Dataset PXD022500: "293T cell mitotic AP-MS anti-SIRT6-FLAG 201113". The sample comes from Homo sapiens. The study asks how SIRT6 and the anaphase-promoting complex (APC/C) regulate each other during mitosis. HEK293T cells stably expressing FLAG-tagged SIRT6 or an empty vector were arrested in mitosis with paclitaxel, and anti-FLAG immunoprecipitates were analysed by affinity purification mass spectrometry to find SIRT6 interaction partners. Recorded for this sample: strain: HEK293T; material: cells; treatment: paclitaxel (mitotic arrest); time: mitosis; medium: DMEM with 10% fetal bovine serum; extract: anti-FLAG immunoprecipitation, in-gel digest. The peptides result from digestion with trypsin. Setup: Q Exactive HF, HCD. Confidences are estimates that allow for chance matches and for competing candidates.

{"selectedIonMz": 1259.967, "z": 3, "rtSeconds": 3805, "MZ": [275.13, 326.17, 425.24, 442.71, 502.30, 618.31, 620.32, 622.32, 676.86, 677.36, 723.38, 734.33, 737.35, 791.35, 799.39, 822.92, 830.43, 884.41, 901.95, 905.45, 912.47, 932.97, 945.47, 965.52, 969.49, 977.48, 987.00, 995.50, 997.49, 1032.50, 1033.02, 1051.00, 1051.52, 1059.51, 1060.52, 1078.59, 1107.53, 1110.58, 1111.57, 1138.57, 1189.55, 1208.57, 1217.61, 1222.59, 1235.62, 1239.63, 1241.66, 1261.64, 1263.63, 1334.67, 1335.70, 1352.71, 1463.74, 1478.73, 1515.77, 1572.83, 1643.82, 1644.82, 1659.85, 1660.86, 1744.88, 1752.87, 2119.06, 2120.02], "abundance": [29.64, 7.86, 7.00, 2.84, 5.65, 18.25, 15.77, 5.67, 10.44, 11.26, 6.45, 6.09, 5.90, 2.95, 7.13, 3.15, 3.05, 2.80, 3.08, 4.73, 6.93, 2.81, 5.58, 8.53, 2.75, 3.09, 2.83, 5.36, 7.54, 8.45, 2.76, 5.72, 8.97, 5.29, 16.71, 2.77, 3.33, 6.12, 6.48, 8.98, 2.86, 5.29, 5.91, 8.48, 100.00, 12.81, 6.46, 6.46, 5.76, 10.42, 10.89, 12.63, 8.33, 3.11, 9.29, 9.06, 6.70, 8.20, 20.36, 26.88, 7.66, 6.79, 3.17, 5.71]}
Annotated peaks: 502.30 y5, 799.39 y7, 912.47 y8, 1138.57 y10, 1235.62 y11, 618.31 y11++, 1334.67 y12, 1463.74 y13, 1659.85 y15, 830.43 y15++, 945.47 y17++, 275.13 b2, 622.32 b5, 737.35 b6, 884.41 b7, 442.71 b7++, 997.49 b8, 1110.58 b9, 1239.63 b10, 620.32 b10++, 1352.71 b11, 676.86 b11++, 1515.77 b12, 1643.82 b13, 1744.88 b14, 995.50 b17++, 2119.06 b18, 1222.59 b21++, 1217.61 y11-H2O, 1059.51 y20-NH3++, 1261.64 y23-NH3++, 987.00 b17-NH3++, 1051.00 b18-H2O++, 1051.52 b18-NH3++, 1263.63 b22-NH3++, 326.17 EPV internal, 425.24 PVEV internal, 723.38 PLHDFI internal, 734.33 PPELC(+57.02)H internal, 677.36 b11++ isotope, 1644.82 b13 isotope, 1660.86 y15 isotope
Proposed sequence: HHPLHDFILELYQTGSTEPVEVPPELC(+57.02)HGIQGK
Confidence in the match: very strong
Not ruled out: none
Modified residues: carbamidomethylation on C27
Formula: C170H257N45O51S
Theoretical neutral mass: 3776.8621 Da
Share of listed intensity explained: 79%
Backbone bonds with an ion: 21 of 32
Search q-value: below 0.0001
Protein match: 5'-3' exoribonuclease 2 (XRN2, Q9H0D6)